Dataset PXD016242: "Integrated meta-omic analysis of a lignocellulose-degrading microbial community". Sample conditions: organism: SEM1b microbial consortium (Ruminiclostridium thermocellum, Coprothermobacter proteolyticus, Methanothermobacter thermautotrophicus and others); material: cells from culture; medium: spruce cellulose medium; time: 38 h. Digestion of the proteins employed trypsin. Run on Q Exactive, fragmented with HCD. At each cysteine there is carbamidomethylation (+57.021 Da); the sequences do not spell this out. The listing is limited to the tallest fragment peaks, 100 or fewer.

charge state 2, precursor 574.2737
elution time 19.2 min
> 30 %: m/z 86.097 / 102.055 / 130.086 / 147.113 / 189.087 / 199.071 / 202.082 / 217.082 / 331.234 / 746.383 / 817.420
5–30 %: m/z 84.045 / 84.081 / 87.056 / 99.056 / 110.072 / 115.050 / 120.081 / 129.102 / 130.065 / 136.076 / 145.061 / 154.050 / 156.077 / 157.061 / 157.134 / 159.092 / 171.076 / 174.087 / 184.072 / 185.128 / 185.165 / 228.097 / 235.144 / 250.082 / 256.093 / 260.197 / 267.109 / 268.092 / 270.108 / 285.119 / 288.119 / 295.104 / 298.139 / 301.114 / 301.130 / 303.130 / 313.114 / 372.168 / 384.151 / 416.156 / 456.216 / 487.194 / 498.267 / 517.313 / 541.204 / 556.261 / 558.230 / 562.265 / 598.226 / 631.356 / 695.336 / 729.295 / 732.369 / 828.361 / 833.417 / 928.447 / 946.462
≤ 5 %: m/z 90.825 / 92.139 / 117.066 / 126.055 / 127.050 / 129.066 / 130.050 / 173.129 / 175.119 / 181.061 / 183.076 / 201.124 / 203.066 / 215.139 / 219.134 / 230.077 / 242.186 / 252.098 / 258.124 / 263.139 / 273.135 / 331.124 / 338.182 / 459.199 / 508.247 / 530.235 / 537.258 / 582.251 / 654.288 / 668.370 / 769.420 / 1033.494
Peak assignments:
147.11  y1
260.20  y2
331.23  y3
517.31  y4
631.36  y5
746.38  y6
817.42  y7
946.46  y8
1033.49  y9
115.05  b2
202.08  b3
331.12  b4
129.10  y1-H2O
130.09  y1-NH3
242.19  y2-H2O
928.45  y8-H2O
508.25  y9-H2O++
184.07  b3-H2O
313.11  b4-H2O
384.15  b5-H2O
87.06  a2
174.09  a3
303.13  a4
117.07  internal GS-CO
127.05  internal GS-H2O
145.06  internal GS
157.13  internal AL-CO
185.13  internal AL
189.09  internal SE-CO
199.07  internal SE-H2O
217.08  internal SE
230.08  internal DN
258.12  internal WA
270.11  internal SEA-H2O
273.14  internal NW-CO
288.12  internal SEA
301.11  internal ADN
301.13  internal NW
372.17  internal NWA
416.16  internal DNW
487.19  internal ADNW
84.05  imm E-H2O
84.08  imm K-NH3
86.10  imm L/I
102.06  imm E
159.09  imm W
Candidate: GGSEADNWALK (0.99)
Mods: none; Theoretical neutral mass: 1146.5306 Da; Matched intensity: 72%; Cleavages seen: 9 of 10; Protein match: Cysteine desulfurase IscS (iscS, A0A1H2SK07); Position in protein: 71-81; Protein's organism: Tepidimicrobium xylanilyticum; Precursor neutral mass: 1146.533 Da; Cleavage: one end was not made by the enzyme